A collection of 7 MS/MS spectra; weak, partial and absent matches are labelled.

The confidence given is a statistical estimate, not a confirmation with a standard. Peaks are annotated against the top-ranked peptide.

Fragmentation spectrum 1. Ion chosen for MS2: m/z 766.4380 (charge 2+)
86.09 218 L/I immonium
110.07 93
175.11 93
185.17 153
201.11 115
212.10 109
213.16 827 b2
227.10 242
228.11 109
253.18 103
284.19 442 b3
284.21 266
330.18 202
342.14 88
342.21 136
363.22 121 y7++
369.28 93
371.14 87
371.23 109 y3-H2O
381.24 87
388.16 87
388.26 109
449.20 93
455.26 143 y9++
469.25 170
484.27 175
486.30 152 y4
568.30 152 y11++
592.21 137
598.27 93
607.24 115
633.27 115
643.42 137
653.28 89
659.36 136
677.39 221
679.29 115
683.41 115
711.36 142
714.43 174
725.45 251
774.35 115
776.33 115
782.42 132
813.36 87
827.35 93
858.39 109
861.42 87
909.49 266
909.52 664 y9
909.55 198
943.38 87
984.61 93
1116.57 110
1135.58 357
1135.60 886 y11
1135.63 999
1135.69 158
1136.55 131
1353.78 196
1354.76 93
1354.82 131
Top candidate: VLALPEPSPAAPTLR
Chance of being right: 75%
Precursor neutral mass: 1530.861 Da

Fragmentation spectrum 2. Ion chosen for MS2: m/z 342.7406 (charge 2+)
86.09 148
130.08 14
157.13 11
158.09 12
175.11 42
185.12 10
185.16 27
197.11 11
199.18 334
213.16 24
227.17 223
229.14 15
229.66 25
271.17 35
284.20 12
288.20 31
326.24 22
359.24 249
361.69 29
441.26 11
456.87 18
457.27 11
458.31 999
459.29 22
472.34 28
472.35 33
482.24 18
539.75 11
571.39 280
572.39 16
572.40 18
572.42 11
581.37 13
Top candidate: none found
Precursor neutral mass: 683.467 Da

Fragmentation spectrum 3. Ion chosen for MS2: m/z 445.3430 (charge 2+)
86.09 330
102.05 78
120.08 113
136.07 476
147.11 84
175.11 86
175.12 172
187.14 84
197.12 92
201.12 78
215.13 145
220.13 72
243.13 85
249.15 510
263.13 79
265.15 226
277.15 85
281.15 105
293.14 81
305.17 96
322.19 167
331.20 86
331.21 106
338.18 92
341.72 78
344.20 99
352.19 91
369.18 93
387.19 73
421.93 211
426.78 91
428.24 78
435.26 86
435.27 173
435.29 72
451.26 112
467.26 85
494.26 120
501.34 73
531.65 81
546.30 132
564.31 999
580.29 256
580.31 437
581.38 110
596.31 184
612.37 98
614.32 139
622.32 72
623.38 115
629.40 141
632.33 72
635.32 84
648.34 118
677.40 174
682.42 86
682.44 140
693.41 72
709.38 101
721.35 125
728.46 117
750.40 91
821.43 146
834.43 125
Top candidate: none found
Precursor neutral mass: 888.671 Da

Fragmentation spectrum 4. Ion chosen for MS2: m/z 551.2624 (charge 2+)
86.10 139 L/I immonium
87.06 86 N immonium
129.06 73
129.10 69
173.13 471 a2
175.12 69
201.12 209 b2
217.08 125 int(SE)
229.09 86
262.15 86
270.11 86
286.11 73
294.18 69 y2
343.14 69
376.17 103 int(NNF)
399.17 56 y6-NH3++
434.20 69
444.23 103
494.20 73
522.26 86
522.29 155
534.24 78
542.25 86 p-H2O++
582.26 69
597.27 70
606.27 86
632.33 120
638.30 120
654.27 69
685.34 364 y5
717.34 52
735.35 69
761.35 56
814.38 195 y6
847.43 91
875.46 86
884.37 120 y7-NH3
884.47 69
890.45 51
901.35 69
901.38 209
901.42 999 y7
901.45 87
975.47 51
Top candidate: SLSEYNNFK
Chance of being right: 55%
Precursor neutral mass: 1100.510 Da

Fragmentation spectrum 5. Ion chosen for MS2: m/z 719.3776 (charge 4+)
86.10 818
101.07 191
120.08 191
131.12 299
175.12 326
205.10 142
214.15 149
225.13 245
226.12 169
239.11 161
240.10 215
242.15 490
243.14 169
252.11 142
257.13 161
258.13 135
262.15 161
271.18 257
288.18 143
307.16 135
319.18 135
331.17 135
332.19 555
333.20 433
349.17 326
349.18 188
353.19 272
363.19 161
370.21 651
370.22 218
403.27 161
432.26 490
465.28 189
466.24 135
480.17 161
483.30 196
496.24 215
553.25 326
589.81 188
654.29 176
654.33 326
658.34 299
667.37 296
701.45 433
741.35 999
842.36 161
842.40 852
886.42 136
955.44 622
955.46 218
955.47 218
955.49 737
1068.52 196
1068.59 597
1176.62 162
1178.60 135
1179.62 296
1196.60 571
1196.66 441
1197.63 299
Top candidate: not identified
Precursor neutral mass: 2873.481 Da

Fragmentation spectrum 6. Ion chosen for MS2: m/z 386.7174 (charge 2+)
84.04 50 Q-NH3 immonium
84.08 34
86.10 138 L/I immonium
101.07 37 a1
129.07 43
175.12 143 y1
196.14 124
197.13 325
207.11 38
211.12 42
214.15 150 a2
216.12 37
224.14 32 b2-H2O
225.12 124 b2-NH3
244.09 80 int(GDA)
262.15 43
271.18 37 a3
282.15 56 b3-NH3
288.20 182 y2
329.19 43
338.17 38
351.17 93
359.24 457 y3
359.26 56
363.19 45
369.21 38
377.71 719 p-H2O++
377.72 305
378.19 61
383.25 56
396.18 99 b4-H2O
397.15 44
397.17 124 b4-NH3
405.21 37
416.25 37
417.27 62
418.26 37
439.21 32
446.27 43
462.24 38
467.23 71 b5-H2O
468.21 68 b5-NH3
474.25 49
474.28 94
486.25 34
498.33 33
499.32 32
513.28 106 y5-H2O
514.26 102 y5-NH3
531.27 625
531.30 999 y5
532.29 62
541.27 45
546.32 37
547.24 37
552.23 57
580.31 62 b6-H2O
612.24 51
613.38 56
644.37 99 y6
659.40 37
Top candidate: QIGDALR
Chance of being right: 85%
Error: -4.7 ppm; Precursor neutral mass: 771.420 Da

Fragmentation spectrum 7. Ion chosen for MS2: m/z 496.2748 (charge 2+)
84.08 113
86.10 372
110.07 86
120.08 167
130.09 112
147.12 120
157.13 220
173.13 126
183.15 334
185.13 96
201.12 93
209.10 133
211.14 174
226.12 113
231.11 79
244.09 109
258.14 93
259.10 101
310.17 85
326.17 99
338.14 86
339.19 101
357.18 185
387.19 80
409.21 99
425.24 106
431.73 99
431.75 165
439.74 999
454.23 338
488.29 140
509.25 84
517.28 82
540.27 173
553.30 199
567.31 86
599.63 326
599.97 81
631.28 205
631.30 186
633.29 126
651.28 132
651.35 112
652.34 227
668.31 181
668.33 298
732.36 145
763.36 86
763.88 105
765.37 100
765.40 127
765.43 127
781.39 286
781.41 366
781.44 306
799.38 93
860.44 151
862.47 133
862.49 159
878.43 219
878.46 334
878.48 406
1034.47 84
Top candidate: unidentified
Precursor neutral mass: 990.535 Da

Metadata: Species sampled: Homo sapiens. Peptides were generated by digestion with trypsin. These spectra were measured on TripleTOF 5600.